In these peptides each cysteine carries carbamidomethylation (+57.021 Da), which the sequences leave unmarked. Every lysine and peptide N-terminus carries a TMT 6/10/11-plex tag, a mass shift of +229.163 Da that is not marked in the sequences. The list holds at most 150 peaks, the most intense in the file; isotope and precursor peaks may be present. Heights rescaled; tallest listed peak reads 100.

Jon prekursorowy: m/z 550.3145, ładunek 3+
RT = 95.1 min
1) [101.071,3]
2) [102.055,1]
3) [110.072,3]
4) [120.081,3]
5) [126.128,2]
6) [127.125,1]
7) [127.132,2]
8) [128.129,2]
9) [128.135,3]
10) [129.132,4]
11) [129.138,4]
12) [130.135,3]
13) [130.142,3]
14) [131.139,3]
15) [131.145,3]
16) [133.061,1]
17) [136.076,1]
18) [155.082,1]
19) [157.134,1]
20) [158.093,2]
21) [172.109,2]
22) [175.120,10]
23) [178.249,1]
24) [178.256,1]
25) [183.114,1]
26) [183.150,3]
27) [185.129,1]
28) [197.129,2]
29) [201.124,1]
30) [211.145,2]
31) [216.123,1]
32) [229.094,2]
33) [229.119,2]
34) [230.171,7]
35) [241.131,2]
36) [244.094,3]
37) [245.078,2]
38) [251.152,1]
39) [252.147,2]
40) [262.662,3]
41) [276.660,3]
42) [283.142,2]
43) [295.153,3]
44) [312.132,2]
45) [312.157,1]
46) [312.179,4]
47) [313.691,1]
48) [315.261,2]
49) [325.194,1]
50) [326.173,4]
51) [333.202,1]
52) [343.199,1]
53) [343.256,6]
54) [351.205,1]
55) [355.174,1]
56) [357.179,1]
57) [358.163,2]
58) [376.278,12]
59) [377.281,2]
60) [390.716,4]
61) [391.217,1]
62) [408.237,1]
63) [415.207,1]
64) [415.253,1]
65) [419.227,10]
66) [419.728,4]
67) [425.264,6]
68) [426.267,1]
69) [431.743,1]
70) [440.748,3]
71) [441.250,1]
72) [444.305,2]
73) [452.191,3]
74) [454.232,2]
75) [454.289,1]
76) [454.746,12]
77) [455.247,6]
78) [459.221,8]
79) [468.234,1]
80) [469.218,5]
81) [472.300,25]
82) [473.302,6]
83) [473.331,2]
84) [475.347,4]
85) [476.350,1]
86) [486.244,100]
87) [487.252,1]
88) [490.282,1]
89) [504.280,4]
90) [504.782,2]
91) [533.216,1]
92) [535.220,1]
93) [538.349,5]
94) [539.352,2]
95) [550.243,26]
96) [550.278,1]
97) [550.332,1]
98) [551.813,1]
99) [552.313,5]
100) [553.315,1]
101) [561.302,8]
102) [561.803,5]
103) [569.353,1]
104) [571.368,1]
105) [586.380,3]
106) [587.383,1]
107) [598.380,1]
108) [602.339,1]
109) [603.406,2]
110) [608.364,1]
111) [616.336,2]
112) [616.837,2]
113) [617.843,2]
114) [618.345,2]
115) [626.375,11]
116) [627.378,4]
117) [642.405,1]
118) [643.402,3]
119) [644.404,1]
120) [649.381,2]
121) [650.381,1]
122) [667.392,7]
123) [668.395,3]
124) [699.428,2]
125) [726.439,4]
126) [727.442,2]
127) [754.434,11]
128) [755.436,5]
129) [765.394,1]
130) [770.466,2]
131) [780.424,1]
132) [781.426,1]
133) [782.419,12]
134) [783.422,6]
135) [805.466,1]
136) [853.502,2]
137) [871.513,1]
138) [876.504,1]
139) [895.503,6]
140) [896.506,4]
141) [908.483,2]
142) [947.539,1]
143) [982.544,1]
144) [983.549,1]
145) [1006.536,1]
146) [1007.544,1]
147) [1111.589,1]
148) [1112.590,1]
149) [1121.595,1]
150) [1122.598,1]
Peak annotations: 101.071 (Q immonium) | 102.055 (E immonium) | 110.072 (H immonium) | 126.128 (tag reporter) | 127.125 (tag reporter) | 127.132 (tag reporter) | 128.129 (tag reporter) | 128.135 (tag reporter) | 129.132 (tag reporter) | 129.138 (tag reporter) | 130.135 (tag reporter) | 130.142 (tag reporter) | 131.139 (tag reporter) | 131.145 (tag reporter) | 158.093 (y1-NH3) | 175.120 (y1) | 230.171 (tag ion) | 283.142 (internal PGQ) | 295.153 (y2-NH3) | 312.179 (y2) | 315.261 (a1) | 343.256 (b1) | 357.179 (internal QLD) | 358.163 (internal LDQ(deam)) | 408.237 (y3-NH3) | 425.264 (y3) | 426.267 (y3 iso1) | 444.305 (a2) | 454.289 (b2-H2O) | 472.300 (b2) | 473.302 (b2 iso1) | 538.349 (y4) | 539.352 (y4 iso1) | 569.353 (b3) | 598.380 (a4) | 608.364 (b4-H2O) | 626.375 (b4) | 627.378 (b4 iso1) | 667.392 (y5) | 668.395 (y5 iso1) | 726.439 (a5) | 727.442 (a5 iso1) | 754.434 (b5) | 755.436 (b5 iso1) | 765.394 (y6-NH3) | 782.419 (y6) | 783.422 (y6 iso1) | 895.503 (y7) | 896.506 (y7 iso1) | 982.544 (b7) | 983.549 (b7 iso1) | 1006.536 (y8-NH3) | 1007.544 (y8-NH3 iso1) | 1111.589 (b8) | 1112.590 (b8 iso1)
ID: IEPGQLDQ(deam)LLHR
ID confidence: 0.99
Chemical formula: C70[13C]4H122N19[15N]O22
Calculated mass: 1647.9147 Da
Precursor mass error: +4.2 ppm
Matched intensity: 39%
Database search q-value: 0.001
Organism: Desulfitobacterium hafniense

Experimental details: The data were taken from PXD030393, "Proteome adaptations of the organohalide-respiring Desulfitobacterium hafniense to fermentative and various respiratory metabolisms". Sample: Desulfitobacterium hafniense DCB-2. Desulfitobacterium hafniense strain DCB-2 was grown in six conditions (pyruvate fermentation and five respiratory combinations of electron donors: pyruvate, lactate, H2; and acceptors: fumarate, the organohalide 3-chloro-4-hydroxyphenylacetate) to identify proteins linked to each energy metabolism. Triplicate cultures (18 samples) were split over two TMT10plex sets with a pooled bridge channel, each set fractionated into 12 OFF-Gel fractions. The sample: strain: DCB-2; material: cells; extract: OFF-Gel peptide fraction; fraction: 02. Protein cleavage by trypsin. Peptides were fragmented with HCD and the spectra were recorded on Orbitrap Fusion Lumos.